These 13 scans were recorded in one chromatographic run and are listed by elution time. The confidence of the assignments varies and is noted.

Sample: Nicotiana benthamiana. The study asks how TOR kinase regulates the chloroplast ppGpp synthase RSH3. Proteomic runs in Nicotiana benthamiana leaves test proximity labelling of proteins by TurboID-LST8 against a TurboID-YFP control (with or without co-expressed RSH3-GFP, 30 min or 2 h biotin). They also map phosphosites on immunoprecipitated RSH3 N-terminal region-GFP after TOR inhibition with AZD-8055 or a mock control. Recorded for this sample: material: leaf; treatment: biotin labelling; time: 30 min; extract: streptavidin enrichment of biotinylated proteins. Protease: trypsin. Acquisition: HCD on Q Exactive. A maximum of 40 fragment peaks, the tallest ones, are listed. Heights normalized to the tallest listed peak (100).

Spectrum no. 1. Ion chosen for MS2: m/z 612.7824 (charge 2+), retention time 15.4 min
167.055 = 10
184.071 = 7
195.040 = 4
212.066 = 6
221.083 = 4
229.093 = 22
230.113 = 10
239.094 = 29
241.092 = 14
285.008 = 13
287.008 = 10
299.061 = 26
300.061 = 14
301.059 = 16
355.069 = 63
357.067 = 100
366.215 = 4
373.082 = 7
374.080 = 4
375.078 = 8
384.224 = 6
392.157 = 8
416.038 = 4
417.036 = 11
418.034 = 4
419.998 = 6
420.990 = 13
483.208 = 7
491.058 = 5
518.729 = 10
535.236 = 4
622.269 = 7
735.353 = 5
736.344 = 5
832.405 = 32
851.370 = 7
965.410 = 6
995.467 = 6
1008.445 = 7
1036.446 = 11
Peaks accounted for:
535.24  y5
622.27  y6 +S
735.35  y7 +I
832.41  y8 +P
995.47  y9 +Y
229.09  b2 +NN
392.16  b3 +Y
212.07  b2-NH3
Ranking:
#1 NNYPISSGEDK selected as M+1 (confidence 99%)
Formula: C51H78N14O21
Theoretical neutral mass: 1222.5466 Da
Cleavages seen: 5 of 10
Stretches of unproven order: S7-K11

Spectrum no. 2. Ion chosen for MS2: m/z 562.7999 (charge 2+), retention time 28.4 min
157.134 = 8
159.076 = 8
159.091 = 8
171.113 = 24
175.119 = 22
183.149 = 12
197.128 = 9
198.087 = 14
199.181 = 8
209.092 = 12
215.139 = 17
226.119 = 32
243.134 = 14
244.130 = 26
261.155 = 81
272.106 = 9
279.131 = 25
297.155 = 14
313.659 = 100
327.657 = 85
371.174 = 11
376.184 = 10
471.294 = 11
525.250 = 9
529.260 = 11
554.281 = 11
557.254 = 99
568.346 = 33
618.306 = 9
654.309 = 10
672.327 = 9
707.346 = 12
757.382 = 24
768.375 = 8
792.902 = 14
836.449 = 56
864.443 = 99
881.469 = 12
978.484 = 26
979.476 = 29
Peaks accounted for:
768.38  y6
881.47  y7 +I
243.13  b2 +LE
376.18  y6-NH3^2+
864.44  y7-NH3
215.14  a2
Ranking:
#1 LEITYIDEK selected as M+1 (confidence 30%)

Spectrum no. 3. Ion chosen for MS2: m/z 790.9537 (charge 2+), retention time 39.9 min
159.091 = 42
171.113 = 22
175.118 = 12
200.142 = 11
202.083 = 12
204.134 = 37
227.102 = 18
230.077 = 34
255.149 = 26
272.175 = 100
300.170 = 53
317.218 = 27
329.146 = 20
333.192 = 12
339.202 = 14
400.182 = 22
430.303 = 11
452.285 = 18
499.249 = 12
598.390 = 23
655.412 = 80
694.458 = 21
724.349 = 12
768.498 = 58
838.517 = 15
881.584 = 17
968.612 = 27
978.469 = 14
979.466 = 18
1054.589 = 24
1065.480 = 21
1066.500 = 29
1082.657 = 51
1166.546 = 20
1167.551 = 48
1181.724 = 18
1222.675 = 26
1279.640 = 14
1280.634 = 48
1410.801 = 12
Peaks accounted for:
204.13  y2 +GK
317.22  y3 +I
430.30  y4 +L
598.39  y6 +PA
655.41  y7 +G
768.50  y8 +I
881.58  y9 +I
968.61  y10 +S
1082.66  y11 +N
1181.72  y12 +V
1410.80  y14 +N(deam)N
171.11  b2 +AV
400.18  b4 +N(deam)N
499.25  b5 +V
329.15  int VN(deam)N
339.20  int IGPA
452.29  int PALIG
Ranking:
#1 AVN(deam)NVNSIIGPALIGK (confidence 60%)
#2 AVNN(deam)VNSIIGPALIGK (confidence 35%)
These differ only in where the modification sits.

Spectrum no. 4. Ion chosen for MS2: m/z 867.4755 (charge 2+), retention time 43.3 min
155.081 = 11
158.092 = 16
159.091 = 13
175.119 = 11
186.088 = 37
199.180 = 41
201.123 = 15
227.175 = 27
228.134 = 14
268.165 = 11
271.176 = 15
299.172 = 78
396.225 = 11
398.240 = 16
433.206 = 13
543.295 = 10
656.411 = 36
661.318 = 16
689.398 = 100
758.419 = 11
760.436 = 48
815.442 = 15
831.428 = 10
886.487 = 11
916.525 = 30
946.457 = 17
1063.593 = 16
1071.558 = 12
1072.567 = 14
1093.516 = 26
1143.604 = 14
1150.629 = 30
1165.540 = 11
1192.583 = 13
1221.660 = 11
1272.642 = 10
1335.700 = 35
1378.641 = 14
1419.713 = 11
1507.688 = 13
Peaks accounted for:
689.40  y6
760.44  y7 +A
916.53  y9 +GV
1063.59  y10 +F
1150.63  y11 +S
1221.66  y12 +A
1335.70  y13 +N
186.09  b2 +NA
299.17  b3 +L
398.24  b4 +V
158.09  a2
271.18  a3
155.08  int PG
228.13  int GVA
268.17  int VAP
396.23  int PGLQ
543.30  int PGLQF
Ranking:
#1 NALVNASFGVAPGLQFK selected as M+1 (confidence 99%)
Formula: C80H125N21O22
Theoretical neutral mass: 1731.9308 Da
Cleavages seen: 9 of 16
Stretches of unproven order: N1-A2, G9-V10, P12-K17

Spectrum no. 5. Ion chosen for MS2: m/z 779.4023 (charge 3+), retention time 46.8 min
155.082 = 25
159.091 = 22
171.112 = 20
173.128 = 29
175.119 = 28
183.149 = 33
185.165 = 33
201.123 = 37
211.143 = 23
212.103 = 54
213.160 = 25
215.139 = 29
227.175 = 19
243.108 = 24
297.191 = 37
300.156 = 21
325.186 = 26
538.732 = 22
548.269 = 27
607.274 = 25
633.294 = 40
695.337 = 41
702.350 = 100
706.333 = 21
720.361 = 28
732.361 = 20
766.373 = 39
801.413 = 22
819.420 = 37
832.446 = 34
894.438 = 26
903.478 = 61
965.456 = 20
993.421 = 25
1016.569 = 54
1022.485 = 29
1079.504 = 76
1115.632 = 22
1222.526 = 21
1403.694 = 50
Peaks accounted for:
548.27  y5
695.34  y6 +F
766.37  y7 +A
894.44  y8 +Q
965.46  y9 +A
1022.49  y10 +G
1079.50  y11 +G
1403.69  y15
702.35  y15^2+
607.27  b5
720.36  b6 +I
819.42  b7 +V
801.41  b7-H2O
212.10  int PGG
325.19  int LPGG
Ranking:
#1 QSYDLIVLPGGLGGAQAFANSEK selected as M+1 (confidence 99%)
Formula: C104H163N27O34
Theoretical neutral mass: 2334.1856 Da
Cleavages seen: 11 of 22
Stretches of unproven order: Q1-L5, P9-L12, A19-K23

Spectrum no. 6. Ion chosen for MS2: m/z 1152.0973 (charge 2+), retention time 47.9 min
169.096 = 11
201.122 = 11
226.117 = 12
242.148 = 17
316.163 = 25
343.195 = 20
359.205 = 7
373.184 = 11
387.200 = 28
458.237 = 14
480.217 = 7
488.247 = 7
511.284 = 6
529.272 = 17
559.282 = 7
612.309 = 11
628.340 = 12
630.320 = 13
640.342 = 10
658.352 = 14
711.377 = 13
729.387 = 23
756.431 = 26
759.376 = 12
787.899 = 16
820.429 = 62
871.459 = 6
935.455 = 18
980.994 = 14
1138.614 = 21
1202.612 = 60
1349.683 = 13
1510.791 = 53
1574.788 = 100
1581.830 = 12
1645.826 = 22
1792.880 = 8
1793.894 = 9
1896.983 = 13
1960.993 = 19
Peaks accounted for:
480.22  y4
820.43  y8
935.46  y9 +N(deam)
1202.61  y12 +PGL
1349.68  y13 +F
1574.79  y15 +PQ
787.90  y15^2+
1645.83  y16 +A
1792.88  y17 +F
1960.99  y19 +PA
980.99  y19^2+
242.15  b3 +AAV
343.20  b4 +T
511.28  b6 +PA
658.35  b7 +F
729.39  b8 +A
756.43  y8-CH4SO
871.46  y9-CH4SO
1138.61  y12-CH4SO
1510.79  y15-CH4SO
1581.83  y16-CH4SO
1896.98  y19-CH4SO
640.34  b7-H2O
711.38  b8-H2O
169.10  int PA
201.12  int VT
226.12  int PQ
316.16  int PAF
373.18  int PQF
387.20  int PAFA
612.31  int PAFAPQ
1793.89  y17 13C
Ranking:
#1 AAVTPAFAPQFPGLN(deam)GLGISM(ox)AR (confidence 90%)
Formula: C104H163N27O30S
Theoretical neutral mass: 2302.1780 Da
Error: +0.9 ppm
Cleavages seen: 10 of 22
Stretches of unproven order: A1-V3, P5-A6, P9-Q10, P12-L14, G16-I19, S20-R23

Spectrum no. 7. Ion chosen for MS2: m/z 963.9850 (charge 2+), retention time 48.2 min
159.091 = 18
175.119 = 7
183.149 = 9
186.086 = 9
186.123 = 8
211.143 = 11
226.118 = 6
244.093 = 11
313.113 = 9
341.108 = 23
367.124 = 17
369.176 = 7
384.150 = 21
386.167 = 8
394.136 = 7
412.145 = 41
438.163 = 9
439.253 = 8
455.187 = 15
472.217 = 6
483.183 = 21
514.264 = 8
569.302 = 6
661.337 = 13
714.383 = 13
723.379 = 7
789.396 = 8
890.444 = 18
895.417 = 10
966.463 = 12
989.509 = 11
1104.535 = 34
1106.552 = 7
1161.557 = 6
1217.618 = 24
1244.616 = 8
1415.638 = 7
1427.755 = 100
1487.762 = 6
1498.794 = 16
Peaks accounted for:
514.26  y4
661.34  y5 +F
789.40  y6 +Q
890.44  y7 +T
989.51  y8 +V
1104.54  y9 +D
1217.62  y10 +I
1427.76  y12 +PL
714.38  y12^2+
1498.79  y13 +A
186.09  b2 +AN
341.11  b4-NH3
412.15  b5-NH3
483.18  b6-NH3
183.15  int PL-CO
211.14  int PL
244.09  int N(deam)GA
439.25  int PLID
Ranking:
#1 ANN(deam)GAAPLIDVTQFGYFK (confidence 90%)
#2 AN(deam)NGAAPLIDVTQFGYFK (confidence 5%)
These differ only in where the modification sits.
Formula: C89H131N21O27
Theoretical neutral mass: 1925.9523 Da
Error: +1.6 ppm
Cleavages seen: 10 of 17
Stretches of unproven order: A1-N2, N3-A5, P7-L8, G15-K18

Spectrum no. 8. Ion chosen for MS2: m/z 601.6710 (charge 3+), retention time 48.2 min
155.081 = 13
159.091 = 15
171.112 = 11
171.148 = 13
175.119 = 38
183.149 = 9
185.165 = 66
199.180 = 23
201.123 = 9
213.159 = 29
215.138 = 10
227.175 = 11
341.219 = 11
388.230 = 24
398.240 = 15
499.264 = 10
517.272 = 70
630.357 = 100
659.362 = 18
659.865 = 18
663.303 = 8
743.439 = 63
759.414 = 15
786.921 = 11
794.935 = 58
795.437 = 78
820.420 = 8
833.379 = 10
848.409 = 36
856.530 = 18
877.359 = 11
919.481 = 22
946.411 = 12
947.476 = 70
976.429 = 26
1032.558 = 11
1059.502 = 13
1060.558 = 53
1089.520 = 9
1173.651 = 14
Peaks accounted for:
175.12  y1 +R
388.23  y3 +NV
517.27  y4 +E
630.36  y5 +L
743.44  y6 +L
856.53  y7 +L
213.16  b2 +LV
848.41  b9
947.48  b10 +V
1060.56  b11 +L
1173.65  b12 +L
499.26  y4-H2O
786.92  y15-H2O^2+
185.17  a2
919.48  a10
171.11  int VA
199.18  int LL-CO
201.12  int SL
227.18  int LL
Ranking:
#1 LVASLPEGGVLLLENVR with an aluminium ion in place of three protons (+23.958 Da) (unlocalised) (confidence 90%)

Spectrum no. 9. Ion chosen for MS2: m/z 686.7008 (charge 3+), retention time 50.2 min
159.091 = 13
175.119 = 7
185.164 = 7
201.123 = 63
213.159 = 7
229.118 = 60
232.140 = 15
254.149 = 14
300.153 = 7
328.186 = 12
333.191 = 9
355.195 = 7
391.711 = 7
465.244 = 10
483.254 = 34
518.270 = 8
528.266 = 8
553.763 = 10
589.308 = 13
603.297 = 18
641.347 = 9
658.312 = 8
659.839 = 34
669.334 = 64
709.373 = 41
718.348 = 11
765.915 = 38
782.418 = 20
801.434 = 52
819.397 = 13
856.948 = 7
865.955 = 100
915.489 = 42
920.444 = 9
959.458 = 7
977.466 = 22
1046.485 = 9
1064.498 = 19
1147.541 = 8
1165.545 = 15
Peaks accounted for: no ion series assigned
Ranking: not identified

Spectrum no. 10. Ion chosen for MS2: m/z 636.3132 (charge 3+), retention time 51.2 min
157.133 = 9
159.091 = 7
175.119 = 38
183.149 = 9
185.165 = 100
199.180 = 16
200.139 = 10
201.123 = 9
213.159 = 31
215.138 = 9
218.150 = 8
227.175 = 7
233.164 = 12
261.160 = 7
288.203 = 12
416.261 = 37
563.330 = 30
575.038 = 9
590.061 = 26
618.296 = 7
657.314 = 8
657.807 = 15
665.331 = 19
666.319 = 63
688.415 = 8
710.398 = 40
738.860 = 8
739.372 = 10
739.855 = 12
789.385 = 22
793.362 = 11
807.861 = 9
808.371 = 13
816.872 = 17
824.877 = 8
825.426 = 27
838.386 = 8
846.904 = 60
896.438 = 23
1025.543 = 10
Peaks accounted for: no ion series assigned
Ranking: no peptide assigned

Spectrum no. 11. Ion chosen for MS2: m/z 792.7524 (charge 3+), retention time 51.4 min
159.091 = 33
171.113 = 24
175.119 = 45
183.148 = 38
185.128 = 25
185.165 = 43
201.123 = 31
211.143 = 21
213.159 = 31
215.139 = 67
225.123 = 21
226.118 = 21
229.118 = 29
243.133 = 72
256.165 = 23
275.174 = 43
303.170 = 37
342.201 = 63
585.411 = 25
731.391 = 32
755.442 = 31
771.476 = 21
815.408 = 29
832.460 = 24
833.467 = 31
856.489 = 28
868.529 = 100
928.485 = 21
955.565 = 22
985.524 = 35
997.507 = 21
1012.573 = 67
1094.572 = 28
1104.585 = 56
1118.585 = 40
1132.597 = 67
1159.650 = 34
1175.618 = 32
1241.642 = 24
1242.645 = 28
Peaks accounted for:
175.12  y1 +R
585.41  y5
771.48  y7 +AD
868.53  y8 +P
955.57  y9 +S
1012.57  y10 +G
1159.65  y11 +F
185.13  b2 +AL
815.41  b9
928.49  b10 +I
985.52  b11 +G
Ranking:
#1 ALC(cam)GLTAGAIGAC(cam)FGSPADLALIR selected as M+1 (confidence 90%)
Formula: C103H171N29O31S2
Theoretical neutral mass: 2374.2137 Da
Cleavages seen: 11 of 23
Stretches of unproven order: A1-L2, C3-A9, A12-C13, A18-D19, L20-I23

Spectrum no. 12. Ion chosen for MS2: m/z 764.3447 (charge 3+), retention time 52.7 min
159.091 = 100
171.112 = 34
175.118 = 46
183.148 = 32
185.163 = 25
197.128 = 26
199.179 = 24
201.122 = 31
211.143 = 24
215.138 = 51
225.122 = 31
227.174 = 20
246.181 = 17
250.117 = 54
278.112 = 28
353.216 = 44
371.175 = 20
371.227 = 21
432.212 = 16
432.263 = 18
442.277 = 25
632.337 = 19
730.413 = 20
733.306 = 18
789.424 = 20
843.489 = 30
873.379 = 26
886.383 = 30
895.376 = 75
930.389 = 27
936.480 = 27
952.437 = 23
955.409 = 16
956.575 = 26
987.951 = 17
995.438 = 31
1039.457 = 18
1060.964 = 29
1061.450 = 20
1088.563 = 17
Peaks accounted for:
246.18  y2 +VK
432.26  y3 +W
789.42  y6 +IED
936.48  y7 +F
895.38  y16^2+
995.44  y18^2+ +SL
1060.96  y19^2+ +M
171.11  b2 +GL
886.38  y16-H2O^2+
371.18  b4-H2O
159.09  W immonium
Ranking:
#1 GLMSLPADGSESTAFIEDWVK + a calcium ion in place of two protons (+37.947 Da) (site open) (confidence 40%)

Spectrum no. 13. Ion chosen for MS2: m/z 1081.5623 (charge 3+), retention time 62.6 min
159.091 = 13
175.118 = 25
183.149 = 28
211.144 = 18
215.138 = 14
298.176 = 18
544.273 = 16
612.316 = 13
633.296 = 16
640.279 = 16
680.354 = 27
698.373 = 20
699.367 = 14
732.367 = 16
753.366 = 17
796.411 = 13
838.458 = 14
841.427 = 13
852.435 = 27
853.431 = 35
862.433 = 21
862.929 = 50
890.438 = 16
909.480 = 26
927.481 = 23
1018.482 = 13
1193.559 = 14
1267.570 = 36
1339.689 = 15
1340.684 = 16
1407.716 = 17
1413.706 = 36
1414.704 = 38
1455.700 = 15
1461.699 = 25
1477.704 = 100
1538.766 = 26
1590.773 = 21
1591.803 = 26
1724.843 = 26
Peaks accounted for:
640.28  y6
753.37  y7 +I
1267.57  y11
1477.70  y13 +PI
1590.77  y14 +L
852.44  y15^2+ +I
698.37  b7
927.48  b10 +SAA
1538.77  b16
1413.71  y13-CH4SO
680.35  b7-H2O
909.48  b10-H2O
1407.72  b15-H2O
298.18  int PIS
612.32  int PWGSAL
159.09  W immonium
1414.70  y13-CH4SO 13C
Ranking:
#1 SEPLGTISAAPWGSALILPISYTYIAM(ox)MGSK selected as M+1 (confidence 45%)
#2 SEPLGTISAAPWGSALILPISYTYIAMM(ox)GSK selected as M+1 (confidence 45%)
These differ only in where the modification sits.